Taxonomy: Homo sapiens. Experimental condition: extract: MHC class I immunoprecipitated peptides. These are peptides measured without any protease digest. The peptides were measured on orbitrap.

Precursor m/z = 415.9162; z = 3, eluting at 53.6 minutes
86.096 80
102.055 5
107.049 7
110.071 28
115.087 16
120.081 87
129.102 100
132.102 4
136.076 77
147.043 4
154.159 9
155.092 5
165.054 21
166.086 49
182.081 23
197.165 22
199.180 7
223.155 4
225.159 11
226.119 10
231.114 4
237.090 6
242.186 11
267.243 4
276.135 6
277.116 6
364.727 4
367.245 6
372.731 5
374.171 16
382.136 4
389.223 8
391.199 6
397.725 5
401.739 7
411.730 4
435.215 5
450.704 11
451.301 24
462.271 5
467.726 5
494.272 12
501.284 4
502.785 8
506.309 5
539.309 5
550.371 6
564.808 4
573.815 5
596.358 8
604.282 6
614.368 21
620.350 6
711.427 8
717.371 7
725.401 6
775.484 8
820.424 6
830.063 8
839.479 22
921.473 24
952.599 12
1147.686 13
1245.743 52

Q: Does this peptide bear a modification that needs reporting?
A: Yes: oxidation on M5.

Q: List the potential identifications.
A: KLPKM[Oxidation]KLPQF
Probability: 99%

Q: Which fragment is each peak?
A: L/I immonium (86.096) | F immonium (120.081) | y1 (166.086) | b2-17 (225.159) | b2 (242.186) | y2-18 (276.135) | y2-17 (277.116) | y3-17 (374.171) | internal M[Oxidation]KL (389.223) | y3 (391.199) | y8-17^2+ (494.272) | internal PKM[Oxidation]K (501.284) | y8^2+ (502.785) | b5-64 (550.371) | b5-18 (596.358) | b5 (614.368) | b8 (952.599) | prec (1245.743)

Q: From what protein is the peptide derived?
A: Neuroblast differentiation-associated protein AHNAK (AHNAK, Q09666), residues 5402 to 5411.